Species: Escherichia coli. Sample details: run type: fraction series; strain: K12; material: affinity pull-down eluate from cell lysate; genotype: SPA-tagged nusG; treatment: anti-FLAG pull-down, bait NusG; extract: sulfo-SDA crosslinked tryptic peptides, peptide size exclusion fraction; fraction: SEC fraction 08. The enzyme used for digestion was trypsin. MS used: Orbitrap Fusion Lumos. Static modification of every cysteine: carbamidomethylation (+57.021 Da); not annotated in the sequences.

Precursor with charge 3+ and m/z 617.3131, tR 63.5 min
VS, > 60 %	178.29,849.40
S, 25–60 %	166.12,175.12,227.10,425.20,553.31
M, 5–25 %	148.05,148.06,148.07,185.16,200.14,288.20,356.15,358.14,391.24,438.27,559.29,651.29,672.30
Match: M[Oxidation]AQLVTELVPTMDMVR
Probability correct: 90%
Next best: none
Mass error: +1.5 ppm; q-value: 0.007; Observed mass: 1848.917 Da; Order taken from the database: M1-V5, T6-V9, P10-T11, M12-V15
Ions assigned: 849.40 = y7, 175.12 = y1, 425.20 = y7^2, 651.29 = y5, 559.29 = b5